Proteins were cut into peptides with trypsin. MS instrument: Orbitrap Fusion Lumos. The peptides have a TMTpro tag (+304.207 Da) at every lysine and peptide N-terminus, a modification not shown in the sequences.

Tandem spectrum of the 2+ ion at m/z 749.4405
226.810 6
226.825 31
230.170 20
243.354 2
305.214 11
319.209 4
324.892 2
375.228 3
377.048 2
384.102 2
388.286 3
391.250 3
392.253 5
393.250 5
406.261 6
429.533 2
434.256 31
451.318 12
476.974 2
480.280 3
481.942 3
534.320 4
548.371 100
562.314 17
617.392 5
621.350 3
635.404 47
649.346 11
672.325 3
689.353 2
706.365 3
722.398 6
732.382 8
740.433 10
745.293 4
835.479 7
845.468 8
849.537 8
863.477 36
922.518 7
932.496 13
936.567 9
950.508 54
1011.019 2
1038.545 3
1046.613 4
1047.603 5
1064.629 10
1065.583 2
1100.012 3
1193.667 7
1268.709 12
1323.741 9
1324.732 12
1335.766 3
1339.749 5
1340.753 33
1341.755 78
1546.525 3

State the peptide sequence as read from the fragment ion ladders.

The precursor at m/z 749.4405, charge 2+, has a neutral mass of 1496.866 Da.

y ions in order from the C-terminus, measured from water plus a proton (19.018):
y1 451.318: +432.300 = K(+304.21)
y2 548.371: +97.053 = P
y3 635.404: +87.033 = S
y5 849.537: +214.133 = possibly L/I + T (order not shown)
y6 936.567: +87.030 = S
y7 1064.629: +128.062 = Q
Gap from the last y ion to MH+: 433.24 = E with the terminal +304.21

From a start of one proton (1.007), the b ions read from the N-terminal end:
b1 434.256: +433.249 = E with the terminal +304.21
b2 562.314: +128.058 = Q
b3 649.346: +87.032 = S
b5 863.477: +214.131 = possibly L/I + T (order not shown)
b6 950.508: +87.031 = S
From the last b ion to the whole peptide (MH+, less water): 529.36 = possibly K(+304.21) + P (order not shown)

Together the steps give EQS{214.131}SPK, with each open stretch written as its mass.

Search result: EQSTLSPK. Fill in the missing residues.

TL accounts for the 214.131 gap (calc. 214.132).
The peptide's calculated mass is 1496.870 Da.

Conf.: 0.99
Peak labels: {"y1": 451.32, "y2": 548.37, "y3": 635.40, "y5": 849.54, "y6": 936.57, "y7": 1064.63, "b1": 434.26, "b2": 562.31, "b3": 649.35, "b5": 863.48, "b6": 950.51, "y3-H2O": 617.39, "y7-H2O": 1046.61, "y7-NH3": 1047.60, "b4-H2O": 732.38, "b5-H2O": 845.47, "b6-H2O": 932.50, "a1": 406.26, "a2": 534.32, "a3": 621.35, "a5": 835.48, "a6": 922.52, "p-H2O^2+": 740.43, "tag ion": 305.21}